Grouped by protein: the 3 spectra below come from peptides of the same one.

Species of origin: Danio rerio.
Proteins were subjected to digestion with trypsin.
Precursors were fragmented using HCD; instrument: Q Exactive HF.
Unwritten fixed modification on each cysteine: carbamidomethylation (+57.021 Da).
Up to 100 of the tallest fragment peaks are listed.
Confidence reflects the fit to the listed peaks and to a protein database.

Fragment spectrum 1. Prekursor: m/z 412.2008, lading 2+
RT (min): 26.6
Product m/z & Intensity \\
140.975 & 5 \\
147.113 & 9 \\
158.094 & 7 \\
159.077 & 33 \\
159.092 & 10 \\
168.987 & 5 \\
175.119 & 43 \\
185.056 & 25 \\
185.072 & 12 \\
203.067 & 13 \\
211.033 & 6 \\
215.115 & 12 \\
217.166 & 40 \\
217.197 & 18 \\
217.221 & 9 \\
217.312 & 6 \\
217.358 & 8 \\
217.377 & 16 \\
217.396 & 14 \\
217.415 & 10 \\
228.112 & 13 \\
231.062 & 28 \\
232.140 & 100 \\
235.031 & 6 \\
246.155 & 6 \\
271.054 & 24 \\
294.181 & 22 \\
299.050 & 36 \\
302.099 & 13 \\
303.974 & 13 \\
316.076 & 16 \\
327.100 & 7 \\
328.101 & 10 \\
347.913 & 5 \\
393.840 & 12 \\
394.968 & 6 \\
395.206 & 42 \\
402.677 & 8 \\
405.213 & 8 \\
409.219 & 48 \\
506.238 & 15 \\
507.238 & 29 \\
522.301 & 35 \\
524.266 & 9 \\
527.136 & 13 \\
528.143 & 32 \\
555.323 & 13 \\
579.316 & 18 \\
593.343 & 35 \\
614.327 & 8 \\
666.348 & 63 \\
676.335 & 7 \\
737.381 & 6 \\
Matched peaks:
y1 +R	175.12
y2 +A	246.16
y3 +Y	409.22
y4 +L	522.30
y5 +A	593.34
b2 +DD	231.06
b3 +A	302.10
y1-17	158.09
a2	203.07
Best hit: DDALYAR (0.98)

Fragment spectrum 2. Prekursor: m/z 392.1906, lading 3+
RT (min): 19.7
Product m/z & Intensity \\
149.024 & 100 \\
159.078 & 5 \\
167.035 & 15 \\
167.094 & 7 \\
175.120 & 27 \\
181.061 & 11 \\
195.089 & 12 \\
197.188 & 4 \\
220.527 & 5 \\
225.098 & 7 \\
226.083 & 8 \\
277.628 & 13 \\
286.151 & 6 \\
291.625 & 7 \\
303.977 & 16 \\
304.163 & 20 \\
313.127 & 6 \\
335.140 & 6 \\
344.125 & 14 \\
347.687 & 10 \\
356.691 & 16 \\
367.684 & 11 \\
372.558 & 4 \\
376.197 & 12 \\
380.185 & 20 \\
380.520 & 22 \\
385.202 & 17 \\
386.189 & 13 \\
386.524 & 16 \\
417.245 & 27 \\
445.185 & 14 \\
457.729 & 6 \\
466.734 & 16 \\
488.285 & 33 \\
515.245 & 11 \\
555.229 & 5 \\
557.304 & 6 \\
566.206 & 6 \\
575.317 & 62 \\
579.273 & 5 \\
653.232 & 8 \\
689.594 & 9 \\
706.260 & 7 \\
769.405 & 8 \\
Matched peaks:
y1 +R	175.12
y2 +E	304.16
y3 +L	417.25
y4 +A	488.29
y5 +S	575.32
y6^2+ +H	356.69
y7 +G	769.41
y7^2+	385.20
y8^2+ +Y	466.73
y2-18	286.15
y5-18	557.30
y6-18^2+	347.69
y7-18^2+	376.20
y8-18^2+	457.73
y9-17^2+	515.25
b2-18	225.10
b2-17	226.08
b4-18	445.19
b5-18^2+	291.63
b6-18^2+	335.14
p-18^3+	386.19
internal SA	159.08
internal GH-28	167.09
internal GH	195.09
p-18^3+ isotope	386.52
Best hit: QNYGHSALER (0.99)

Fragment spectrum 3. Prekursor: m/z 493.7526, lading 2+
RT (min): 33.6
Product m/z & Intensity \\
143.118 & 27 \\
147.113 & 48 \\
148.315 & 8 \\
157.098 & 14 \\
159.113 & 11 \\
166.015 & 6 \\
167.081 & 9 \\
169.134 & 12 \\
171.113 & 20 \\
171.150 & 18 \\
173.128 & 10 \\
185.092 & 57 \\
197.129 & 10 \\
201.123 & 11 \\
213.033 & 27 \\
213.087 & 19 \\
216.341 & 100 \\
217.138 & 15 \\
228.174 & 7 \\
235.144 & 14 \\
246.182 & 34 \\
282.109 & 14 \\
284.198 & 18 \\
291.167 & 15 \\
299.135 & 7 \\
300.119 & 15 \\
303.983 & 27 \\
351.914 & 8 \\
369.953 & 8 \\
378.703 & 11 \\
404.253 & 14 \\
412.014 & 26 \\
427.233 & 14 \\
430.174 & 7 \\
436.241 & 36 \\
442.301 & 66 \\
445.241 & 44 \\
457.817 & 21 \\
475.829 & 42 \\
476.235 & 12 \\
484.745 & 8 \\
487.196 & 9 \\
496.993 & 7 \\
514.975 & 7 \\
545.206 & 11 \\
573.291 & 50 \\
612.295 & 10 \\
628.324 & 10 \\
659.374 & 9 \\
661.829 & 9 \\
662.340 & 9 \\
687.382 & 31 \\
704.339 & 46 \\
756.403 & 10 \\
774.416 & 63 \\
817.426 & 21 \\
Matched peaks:
y1 +K	147.11
y2 +V	246.18
y4 +PV	442.30
y6 +NM	687.38
y7 +S	774.42
y8^2+ +P	436.24
b2 +DP	213.09
b3 +S	300.12
b5 +NM	545.21
y7-18	756.40
y7-18^2+	378.70
y8-18^2+	427.23
b3-18	282.11
a2	185.09
p-18^2+	484.75
internal PSN	299.14
internal PSNM	430.17
Best hit: DPSNMPVVK (0.99)

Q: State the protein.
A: Gamma-aminobutyric acid receptor subunit beta-2 (gabrb2a, A4FUK8).

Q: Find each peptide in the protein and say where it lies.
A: DPSNMPVVK (28-36), DDALYAR (368-374), QNYGHSALER (456-465).

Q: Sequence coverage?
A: In residues: 26 of 519, or 5%.